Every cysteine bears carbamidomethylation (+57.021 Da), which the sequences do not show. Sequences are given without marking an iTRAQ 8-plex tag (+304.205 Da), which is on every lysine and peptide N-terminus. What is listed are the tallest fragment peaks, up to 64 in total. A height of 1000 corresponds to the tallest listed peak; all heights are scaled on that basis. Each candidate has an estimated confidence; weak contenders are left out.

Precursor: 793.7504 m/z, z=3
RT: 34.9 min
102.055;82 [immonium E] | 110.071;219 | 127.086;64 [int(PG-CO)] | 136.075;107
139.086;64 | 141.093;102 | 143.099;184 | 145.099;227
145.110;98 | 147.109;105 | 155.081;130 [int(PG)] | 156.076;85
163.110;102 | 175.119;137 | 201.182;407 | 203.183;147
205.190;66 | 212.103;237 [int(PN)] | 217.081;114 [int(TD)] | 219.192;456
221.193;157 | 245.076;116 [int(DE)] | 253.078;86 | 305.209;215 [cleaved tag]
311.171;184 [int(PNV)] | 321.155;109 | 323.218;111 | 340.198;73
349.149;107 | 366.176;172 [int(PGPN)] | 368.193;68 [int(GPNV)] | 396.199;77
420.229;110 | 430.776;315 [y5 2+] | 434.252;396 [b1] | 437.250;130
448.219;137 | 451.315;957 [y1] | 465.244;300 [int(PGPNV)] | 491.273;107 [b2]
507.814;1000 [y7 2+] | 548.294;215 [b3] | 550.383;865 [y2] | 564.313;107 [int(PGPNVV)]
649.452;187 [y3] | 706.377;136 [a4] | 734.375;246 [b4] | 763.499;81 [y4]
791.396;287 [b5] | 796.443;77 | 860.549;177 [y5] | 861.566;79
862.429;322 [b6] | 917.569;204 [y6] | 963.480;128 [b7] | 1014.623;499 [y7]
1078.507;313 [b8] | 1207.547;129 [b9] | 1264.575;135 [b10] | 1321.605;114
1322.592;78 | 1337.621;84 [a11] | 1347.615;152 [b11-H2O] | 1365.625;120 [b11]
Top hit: EGGWGATDEGTPGPNVVK (prob. 99%)
Elemental formula: C90[13C]14H163N27[15N]2O34 | Monoisotopic mass: 2378.2328 Da | Matched intensity: 69% | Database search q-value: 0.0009 | Taxon: Penaeus vannamei | Order taken from the database: none

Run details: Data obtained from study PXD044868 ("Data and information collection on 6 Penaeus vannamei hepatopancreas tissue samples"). Species of origin: Penaeus vannamei. Sample conditions: material: hepatopancreas; treatment: white spot syndrome virus infection; time: 12 h post infection. enzyme=trypsin. Spectra from Q Exactive HF.